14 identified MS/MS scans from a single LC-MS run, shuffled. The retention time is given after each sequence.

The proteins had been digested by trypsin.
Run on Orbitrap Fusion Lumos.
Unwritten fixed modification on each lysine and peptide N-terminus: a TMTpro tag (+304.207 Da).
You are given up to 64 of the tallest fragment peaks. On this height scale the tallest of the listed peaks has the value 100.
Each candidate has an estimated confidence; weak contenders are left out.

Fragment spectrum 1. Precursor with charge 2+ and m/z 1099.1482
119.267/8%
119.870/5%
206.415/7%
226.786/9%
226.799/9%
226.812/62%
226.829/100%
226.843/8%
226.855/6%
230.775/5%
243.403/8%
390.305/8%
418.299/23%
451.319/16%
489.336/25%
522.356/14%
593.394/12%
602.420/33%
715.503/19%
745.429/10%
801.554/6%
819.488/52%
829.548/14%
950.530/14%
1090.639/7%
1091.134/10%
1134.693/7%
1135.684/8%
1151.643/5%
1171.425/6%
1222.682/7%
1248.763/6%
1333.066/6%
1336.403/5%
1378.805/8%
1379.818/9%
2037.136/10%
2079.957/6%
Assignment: LAILNFGTLMPEAAK (confident)
Peak labels: 390.31 [a1]; 418.30 [b1]; 451.32 [y1]; 489.34 [b2]; 522.36 [y2]; 593.39 [y3]; 602.42 [b3]; 715.50 [b4]; 801.55 [a5]; 819.49 [y5]; 829.55 [b5]; 950.53 [y6]; 1090.64 [precursor-NH3++]; 1091.13 [precursor-NH3++ M+1]; 1134.69 [b8]; 1378.81 [b10]; 1379.82 [b10 M+1]
RT: 92.6 min

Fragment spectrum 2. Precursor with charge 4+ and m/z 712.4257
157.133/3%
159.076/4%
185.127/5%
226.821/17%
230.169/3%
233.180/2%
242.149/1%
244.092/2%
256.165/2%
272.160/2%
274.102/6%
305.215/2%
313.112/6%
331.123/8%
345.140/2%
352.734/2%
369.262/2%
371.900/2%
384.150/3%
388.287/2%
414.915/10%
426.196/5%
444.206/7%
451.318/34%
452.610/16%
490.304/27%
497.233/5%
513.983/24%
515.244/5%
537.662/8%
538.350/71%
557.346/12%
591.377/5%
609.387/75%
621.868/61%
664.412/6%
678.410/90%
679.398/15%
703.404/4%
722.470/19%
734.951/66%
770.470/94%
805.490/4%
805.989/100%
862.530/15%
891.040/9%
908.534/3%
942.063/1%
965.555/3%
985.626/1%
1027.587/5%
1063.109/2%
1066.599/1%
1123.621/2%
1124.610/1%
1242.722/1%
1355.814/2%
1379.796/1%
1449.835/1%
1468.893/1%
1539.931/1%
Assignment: KTFQEILAALGTGDALASK (confident)
Peak labels: 157.13 [LA-CO internal]; 159.08 [GT internal]; 185.13 [LA internal]; 242.15 [ALG internal]; 244.09 [GDA internal]; 256.17 [LAA internal]; 272.16 [LGT internal]; 274.10 [TGD internal]; 305.22 [intact tag]; 331.12 [GTGD internal]; 345.14 [TGDA internal]; 352.73 [y4-H2O++]; 369.26 [b1++]; 451.32 [y1]; 538.35 [y2]; 557.35 [b4++]; 591.38 [y3-H2O]; 609.39 [y3]; 621.87 [b5++]; 678.41 [b6++]; 722.47 [y4]; 734.95 [b7++]; 770.47 [b8++]; 805.99 [b9++]; 862.53 [b10++]; 891.04 [b11++]; 908.53 [y6]; 965.56 [y7]; 985.63 [b3]; 1027.59 [b14++]; 1063.11 [b15++]; 1066.60 [y8]; 1123.62 [y9]; 1242.72 [b5]; 1355.81 [b6]; 1468.89 [b7]; 1539.93 [b8]
RT: 91.0 min

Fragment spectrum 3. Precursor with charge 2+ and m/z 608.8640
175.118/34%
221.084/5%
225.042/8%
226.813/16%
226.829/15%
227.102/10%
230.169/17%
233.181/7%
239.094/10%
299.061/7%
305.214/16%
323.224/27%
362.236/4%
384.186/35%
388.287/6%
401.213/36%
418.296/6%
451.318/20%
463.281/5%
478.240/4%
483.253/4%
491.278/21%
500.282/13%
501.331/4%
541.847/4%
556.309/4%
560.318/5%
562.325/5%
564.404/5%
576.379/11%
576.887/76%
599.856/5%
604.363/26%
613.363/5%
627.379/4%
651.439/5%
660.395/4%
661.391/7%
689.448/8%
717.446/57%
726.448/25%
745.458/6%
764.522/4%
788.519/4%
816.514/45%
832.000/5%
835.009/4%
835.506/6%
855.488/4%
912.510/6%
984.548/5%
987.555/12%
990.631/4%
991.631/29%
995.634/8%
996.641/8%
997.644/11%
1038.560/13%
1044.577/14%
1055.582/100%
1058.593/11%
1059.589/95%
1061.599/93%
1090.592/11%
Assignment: GELLVPER (confident)
Peak labels: 175.12 [y1]; 305.21 [intact tag]; 362.24 [b1]; 384.19 [y3-NH3]; 401.21 [y3]; 463.28 [a2]; 483.25 [y4-NH3]; 491.28 [b2]; 500.28 [y4]; 599.86 [precursor-H2O++]; 604.36 [b3]; 613.36 [y5]; 689.45 [a4]; 717.45 [b4]; 726.45 [y6]; 788.52 [a5]; 816.51 [b5]; 855.49 [y7]
RT: 57.1 min

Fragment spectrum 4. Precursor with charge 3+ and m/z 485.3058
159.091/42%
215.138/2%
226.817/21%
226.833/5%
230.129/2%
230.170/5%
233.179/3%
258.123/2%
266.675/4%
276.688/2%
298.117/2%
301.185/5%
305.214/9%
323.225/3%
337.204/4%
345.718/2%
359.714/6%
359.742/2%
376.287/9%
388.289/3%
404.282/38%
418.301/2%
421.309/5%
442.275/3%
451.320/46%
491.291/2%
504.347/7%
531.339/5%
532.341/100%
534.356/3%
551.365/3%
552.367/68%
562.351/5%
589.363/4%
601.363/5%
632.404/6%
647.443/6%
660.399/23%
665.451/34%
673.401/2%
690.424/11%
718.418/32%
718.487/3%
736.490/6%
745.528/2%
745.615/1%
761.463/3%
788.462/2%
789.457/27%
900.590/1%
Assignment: VQWALTK (confident)
Peak labels: 159.09 [imm(W)]; 215.14 [LT internal]; 230.13 [WA-CO internal]; 258.12 [WA internal]; 276.69 [y2++]; 305.21 [intact tag]; 359.74 [y4-H2O++]; 376.29 [a1]; 404.28 [b1]; 451.32 [y1]; 504.35 [a2]; 532.34 [b2]; 534.36 [y2-H2O]; 552.37 [y2]; 647.44 [y3-H2O]; 665.45 [y3]; 690.42 [a3]; 718.42 [b3]; 736.49 [y4]; 761.46 [a4]; 789.46 [b4]
RT: 72.4 min

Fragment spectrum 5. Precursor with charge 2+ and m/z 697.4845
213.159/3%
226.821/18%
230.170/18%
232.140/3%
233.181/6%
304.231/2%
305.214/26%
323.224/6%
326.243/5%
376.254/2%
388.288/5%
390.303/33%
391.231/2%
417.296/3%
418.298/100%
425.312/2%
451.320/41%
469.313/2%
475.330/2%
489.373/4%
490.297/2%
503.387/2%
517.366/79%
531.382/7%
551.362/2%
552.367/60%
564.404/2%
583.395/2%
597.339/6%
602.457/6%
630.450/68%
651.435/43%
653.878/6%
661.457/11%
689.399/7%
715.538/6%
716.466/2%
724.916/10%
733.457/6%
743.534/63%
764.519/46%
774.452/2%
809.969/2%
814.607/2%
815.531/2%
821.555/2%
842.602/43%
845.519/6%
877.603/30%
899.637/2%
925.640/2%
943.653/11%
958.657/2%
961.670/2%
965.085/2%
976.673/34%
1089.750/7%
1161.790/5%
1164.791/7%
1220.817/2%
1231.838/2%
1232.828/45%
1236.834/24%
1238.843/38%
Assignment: IVILVTK (confident)
Peak labels: 213.16 [VI internal]; 305.21 [intact tag]; 326.24 [VIL internal]; 390.30 [a1]; 418.30 [b1]; 425.31 [VILV internal]; 451.32 [y1]; 489.37 [a2]; 517.37 [b2]; 552.37 [y2]; 602.46 [a3]; 630.45 [b3]; 651.44 [y3]; 715.54 [a4]; 743.53 [b4]; 764.52 [y4]; 814.61 [a5]; 842.60 [b5]; 877.60 [y5]; 925.64 [b6-H2O]; 943.65 [b6]; 958.66 [y6-H2O]; 976.67 [y6]
RT: 82.4 min

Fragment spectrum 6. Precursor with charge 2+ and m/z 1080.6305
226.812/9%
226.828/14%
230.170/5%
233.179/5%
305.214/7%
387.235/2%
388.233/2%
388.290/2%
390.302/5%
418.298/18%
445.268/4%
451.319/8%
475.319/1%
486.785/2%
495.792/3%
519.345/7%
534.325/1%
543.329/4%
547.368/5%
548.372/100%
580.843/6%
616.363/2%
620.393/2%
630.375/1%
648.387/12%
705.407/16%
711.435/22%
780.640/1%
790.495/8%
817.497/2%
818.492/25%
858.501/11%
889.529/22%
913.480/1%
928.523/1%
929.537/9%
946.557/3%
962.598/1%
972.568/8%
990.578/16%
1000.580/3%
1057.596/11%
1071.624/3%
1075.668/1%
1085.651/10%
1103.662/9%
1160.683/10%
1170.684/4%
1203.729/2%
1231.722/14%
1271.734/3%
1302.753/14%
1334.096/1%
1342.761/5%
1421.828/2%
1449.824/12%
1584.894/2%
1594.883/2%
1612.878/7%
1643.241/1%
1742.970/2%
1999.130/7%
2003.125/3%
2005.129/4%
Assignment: LTEGIATLGAAFYPK (confident)
Peak labels: 305.21 [intact tag]; 390.30 [a1]; 418.30 [b1]; 451.32 [y1]; 519.35 [b2]; 548.37 [y2]; 620.39 [a3]; 630.38 [b3-H2O]; 648.39 [b3]; 705.41 [b4]; 711.44 [y3]; 790.50 [a5]; 818.49 [b5]; 858.50 [y4]; 889.53 [b6]; 929.54 [y5]; 972.57 [b7-H2O]; 990.58 [b7]; 1000.58 [y6]; 1057.60 [y7]; 1071.62 [precursor-H2O++]; 1075.67 [a8]; 1085.65 [b8-H2O]; 1103.66 [b8]; 1160.68 [b9]; 1170.68 [y8]; 1203.73 [a10]; 1231.72 [b10]; 1271.73 [y9]; 1302.75 [b11]; 1342.76 [y10]; 1421.83 [a12]; 1449.82 [b12]; 1584.89 [a13]; 1594.88 [b13-H2O]; 1612.88 [b13]; 1742.97 [y14]
RT: 88.8 min

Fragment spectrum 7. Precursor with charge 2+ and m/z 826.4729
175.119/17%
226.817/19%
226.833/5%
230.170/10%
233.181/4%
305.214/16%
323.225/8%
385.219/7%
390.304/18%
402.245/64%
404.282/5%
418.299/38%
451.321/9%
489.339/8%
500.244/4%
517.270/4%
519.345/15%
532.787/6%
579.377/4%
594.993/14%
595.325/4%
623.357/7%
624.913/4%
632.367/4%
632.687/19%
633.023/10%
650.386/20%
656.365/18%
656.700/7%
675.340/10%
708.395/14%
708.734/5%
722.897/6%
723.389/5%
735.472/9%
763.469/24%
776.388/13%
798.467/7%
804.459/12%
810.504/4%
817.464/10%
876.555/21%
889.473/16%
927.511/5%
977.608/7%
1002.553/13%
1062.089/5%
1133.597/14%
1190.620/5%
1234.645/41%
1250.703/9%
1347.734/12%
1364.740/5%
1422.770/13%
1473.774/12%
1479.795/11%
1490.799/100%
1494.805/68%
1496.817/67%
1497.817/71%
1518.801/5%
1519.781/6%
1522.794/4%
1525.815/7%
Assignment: LTMLLTGTDNIR (confident)
Peak labels: 175.12 [y1]; 305.21 [intact tag]; 385.22 [y3-NH3]; 390.30 [a1]; 402.25 [y3]; 418.30 [b1]; 500.24 [y4-NH3]; 517.27 [y4]; 519.35 [b2]; 650.39 [b3]; 675.34 [y6]; 735.47 [a4]; 763.47 [b4]; 776.39 [y7]; 817.46 [precursor-H2O++]; 876.56 [b5]; 889.47 [y8]; 977.61 [b6]; 1002.55 [y9]; 1133.60 [y10]; 1234.65 [y11]; 1250.70 [b9]; 1364.74 [b10]
RT: 84.7 min

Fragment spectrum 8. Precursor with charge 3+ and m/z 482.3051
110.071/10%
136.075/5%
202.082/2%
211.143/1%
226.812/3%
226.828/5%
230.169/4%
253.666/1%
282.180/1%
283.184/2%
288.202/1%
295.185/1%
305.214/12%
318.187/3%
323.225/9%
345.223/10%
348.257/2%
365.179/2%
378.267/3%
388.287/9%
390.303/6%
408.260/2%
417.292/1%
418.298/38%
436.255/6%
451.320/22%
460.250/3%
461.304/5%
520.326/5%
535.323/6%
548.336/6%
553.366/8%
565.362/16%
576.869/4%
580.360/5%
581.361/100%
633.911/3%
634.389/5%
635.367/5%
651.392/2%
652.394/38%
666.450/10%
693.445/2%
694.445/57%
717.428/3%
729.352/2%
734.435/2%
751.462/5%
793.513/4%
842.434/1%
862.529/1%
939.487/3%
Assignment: LYIVSNK (confident)
Peak labels: 136.08 [imm(Y)]; 202.08 [SN internal]; 283.18 [y2++]; 305.21 [intact tag]; 318.19 [y3-NH3++]; 390.30 [a1]; 418.30 [b1]; 451.32 [y1]; 548.34 [y2-NH3]; 553.37 [a2]; 565.36 [y2]; 581.36 [b2]; 634.39 [y3-H2O]; 635.37 [y3-NH3]; 652.39 [y3]; 666.45 [a3]; 694.45 [b3]; 734.44 [y4-NH3]; 751.46 [y4]; 793.51 [b4]; 862.53 [b5-H2O]
RT: 67.3 min

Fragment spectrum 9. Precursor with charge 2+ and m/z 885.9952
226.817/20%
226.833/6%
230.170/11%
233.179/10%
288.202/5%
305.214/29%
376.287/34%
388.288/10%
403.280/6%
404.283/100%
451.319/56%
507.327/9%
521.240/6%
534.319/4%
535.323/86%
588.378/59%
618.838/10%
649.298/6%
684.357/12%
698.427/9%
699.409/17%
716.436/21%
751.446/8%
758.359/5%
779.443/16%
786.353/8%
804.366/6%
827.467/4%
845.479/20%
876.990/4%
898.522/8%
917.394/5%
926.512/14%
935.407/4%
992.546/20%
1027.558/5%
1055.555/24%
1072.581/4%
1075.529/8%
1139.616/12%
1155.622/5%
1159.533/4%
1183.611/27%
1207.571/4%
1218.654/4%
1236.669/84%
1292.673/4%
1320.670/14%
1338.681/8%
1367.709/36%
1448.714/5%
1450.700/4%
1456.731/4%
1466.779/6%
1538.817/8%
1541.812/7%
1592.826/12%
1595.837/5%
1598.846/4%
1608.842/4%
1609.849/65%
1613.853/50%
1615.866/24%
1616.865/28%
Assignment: VMPFFEQHK (confident)
Peak labels: 305.21 [intact tag]; 376.29 [a1]; 404.28 [b1]; 451.32 [y1]; 507.33 [a2]; 521.24 [PFFE internal]; 535.32 [b2]; 588.38 [y2]; 618.84 [y7++]; 649.30 [PFFEQ internal]; 684.36 [y8++]; 698.43 [y3-H2O]; 699.41 [y3-NH3]; 716.44 [y3]; 751.45 [a4]; 779.44 [b4]; 786.35 [PFFEQH internal]; 827.47 [y4-H2O]; 845.48 [y4]; 876.99 [precursor-H2O++]; 898.52 [a5]; 926.51 [b5]; 992.55 [y5]; 1027.56 [a6]; 1055.56 [b6]; 1139.62 [y6]; 1155.62 [a7]; 1183.61 [b7]; 1218.65 [y7-H2O]; 1236.67 [y7]; 1292.67 [a8]; 1320.67 [b8]; 1367.71 [y8]
RT: 73.7 min

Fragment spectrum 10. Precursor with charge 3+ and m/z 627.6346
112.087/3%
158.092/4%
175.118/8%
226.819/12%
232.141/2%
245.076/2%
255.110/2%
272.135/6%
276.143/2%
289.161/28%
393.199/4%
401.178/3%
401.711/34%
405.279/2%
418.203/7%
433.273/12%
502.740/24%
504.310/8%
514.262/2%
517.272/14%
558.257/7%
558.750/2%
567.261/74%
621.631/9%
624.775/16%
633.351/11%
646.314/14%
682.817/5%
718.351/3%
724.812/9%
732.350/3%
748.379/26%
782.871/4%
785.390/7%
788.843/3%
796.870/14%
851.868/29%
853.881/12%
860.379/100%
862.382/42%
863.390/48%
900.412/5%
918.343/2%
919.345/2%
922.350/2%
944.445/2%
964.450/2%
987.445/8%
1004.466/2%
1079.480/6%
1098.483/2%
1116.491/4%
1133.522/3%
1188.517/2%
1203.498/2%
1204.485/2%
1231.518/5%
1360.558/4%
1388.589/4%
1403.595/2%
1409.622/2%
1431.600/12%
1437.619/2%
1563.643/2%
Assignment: QAEDESDREVEGGR (confident)
Peak labels: 112.09 [imm(R-NH3)]; 158.09 [y1-NH3]; 175.12 [y1]; 232.14 [y2]; 245.08 [ED internal]; 272.14 [y3-NH3]; 289.16 [y3]; 393.20 [y7-NH3++]; 401.18 [y4-NH3]; 401.71 [y7++]; 405.28 [a1]; 418.20 [y4]; 433.27 [b1]; 502.74 [y9++]; 504.31 [b2]; 514.26 [REVE internal]; 517.27 [y5]; 558.26 [y10-H2O++]; 558.75 [y10-NH3++]; 567.26 [y10++]; 621.63 [precursor-H2O+++]; 624.78 [y11++]; 633.35 [b3]; 646.31 [y6]; 682.82 [b9++]; 724.81 [y13++]; 732.35 [b10++]; 748.38 [b4]; 785.39 [y7-NH3]; 796.87 [b11++]; 900.41 [y8-NH3]; 964.45 [b6]; 987.45 [y9-NH3]; 1004.47 [y9]; 1079.48 [b7]; 1116.49 [y10-NH3]; 1133.52 [y10]; 1231.52 [y11-NH3]; 1360.56 [y12-NH3]; 1431.60 [y13-NH3]
RT: 26.9 min

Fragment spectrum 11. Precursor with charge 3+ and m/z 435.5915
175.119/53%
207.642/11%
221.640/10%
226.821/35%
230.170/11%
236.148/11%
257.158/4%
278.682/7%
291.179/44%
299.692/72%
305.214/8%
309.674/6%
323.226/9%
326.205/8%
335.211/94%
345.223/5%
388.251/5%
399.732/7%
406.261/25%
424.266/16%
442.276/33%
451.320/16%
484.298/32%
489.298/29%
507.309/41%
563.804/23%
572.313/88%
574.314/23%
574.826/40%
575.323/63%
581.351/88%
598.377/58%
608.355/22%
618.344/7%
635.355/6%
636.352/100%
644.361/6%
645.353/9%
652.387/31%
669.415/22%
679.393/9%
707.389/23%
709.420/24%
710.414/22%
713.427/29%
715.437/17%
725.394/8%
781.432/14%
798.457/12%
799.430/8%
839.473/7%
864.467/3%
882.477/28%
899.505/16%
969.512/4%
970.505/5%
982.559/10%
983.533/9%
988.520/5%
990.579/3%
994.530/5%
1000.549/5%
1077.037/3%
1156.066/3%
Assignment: TTEAPGLRR (confident)
Peak labels: 175.12 [y1]; 291.18 [y5-NH3++]; 299.69 [y5++]; 305.21 [intact tag]; 335.21 [y6++]; 399.73 [y7++]; 406.26 [b1]; 424.27 [PGLR internal]; 484.30 [y4-NH3]; 489.30 [b2-H2O]; 507.31 [b2]; 581.35 [y5-NH3]; 598.38 [y5]; 608.36 [a3]; 618.34 [b3-H2O]; 636.35 [b3]; 652.39 [y6-NH3]; 669.42 [y6]; 679.39 [a4]; 707.39 [b4]; 781.43 [y7-NH3]; 798.46 [y7]; 882.48 [y8-NH3]; 899.51 [y8]
RT: 32.8 min

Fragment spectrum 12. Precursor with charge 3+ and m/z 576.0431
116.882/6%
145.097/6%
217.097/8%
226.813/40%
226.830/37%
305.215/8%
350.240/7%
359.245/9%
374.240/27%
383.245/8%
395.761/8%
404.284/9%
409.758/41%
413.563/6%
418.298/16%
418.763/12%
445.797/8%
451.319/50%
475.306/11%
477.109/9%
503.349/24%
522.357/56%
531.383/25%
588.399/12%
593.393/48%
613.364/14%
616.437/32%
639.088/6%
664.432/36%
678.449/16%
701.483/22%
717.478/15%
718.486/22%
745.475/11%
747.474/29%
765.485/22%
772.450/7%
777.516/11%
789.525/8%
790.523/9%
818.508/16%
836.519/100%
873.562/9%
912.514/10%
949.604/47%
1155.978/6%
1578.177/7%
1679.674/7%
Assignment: LLFSALLAAAK (confident)
Peak labels: 305.22 [intact tag]; 418.30 [b1]; 451.32 [y1]; 522.36 [y2]; 531.38 [b2]; 593.39 [y3]; 664.43 [y4]; 678.45 [b3]; 747.47 [b4-H2O]; 765.49 [b4]; 777.52 [y5]; 818.51 [b5-H2O]; 836.52 [b5]; 949.60 [b6]
RT: 95.7 min

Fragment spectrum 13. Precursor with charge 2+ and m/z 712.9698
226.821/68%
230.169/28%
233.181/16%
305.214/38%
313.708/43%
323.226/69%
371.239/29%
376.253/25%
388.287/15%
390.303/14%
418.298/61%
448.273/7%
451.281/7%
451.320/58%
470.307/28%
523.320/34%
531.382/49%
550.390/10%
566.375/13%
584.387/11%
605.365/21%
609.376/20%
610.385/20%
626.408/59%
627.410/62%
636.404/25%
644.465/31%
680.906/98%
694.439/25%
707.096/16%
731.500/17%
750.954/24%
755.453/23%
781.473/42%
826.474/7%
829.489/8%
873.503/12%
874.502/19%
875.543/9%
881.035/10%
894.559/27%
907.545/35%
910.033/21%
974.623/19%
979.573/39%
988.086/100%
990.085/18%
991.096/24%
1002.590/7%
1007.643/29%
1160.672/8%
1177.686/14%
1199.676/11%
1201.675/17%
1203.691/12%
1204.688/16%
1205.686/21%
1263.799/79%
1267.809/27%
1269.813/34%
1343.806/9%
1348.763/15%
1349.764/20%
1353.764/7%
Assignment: LLLSSGVK (confident)
Peak labels: 305.21 [intact tag]; 390.30 [a1]; 418.30 [b1]; 451.32 [y1]; 531.38 [b2]; 550.39 [y2]; 644.47 [b3]; 694.44 [y4]; 731.50 [b4]; 781.47 [y5]; 875.54 [b6]; 894.56 [y6]; 974.62 [b7]; 1007.64 [y7]
RT: 73.1 min

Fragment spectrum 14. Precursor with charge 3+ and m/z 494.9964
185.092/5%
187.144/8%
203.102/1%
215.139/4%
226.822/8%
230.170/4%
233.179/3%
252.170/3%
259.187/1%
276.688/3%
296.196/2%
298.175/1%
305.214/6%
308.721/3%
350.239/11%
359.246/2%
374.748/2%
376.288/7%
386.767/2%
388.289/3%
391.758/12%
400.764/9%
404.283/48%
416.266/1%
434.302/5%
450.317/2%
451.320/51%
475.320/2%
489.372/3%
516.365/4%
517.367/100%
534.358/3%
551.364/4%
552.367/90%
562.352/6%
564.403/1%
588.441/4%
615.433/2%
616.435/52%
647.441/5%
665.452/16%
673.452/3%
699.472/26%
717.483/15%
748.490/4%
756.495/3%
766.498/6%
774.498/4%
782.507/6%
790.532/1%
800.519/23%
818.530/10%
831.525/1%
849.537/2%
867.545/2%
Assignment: VLVTTLTK (confident)
Peak labels: 185.09 [TT-H2O internal]; 187.14 [TL-CO internal]; 203.10 [TT internal]; 215.14 [TL internal]; 276.69 [y2++]; 305.21 [intact tag]; 374.75 [y4-H2O++]; 376.29 [a1]; 404.28 [b1]; 451.32 [y1]; 489.37 [a2]; 517.37 [b2]; 534.36 [y2-H2O]; 552.37 [y2]; 588.44 [a3]; 616.44 [b3]; 647.44 [y3-H2O]; 665.45 [y3]; 699.47 [b4-H2O]; 717.48 [b4]; 748.49 [y4-H2O]; 766.50 [y4]; 790.53 [a5]; 800.52 [b5-H2O]; 818.53 [b5]; 849.54 [y5-H2O]; 867.55 [y5]
RT: 73.8 min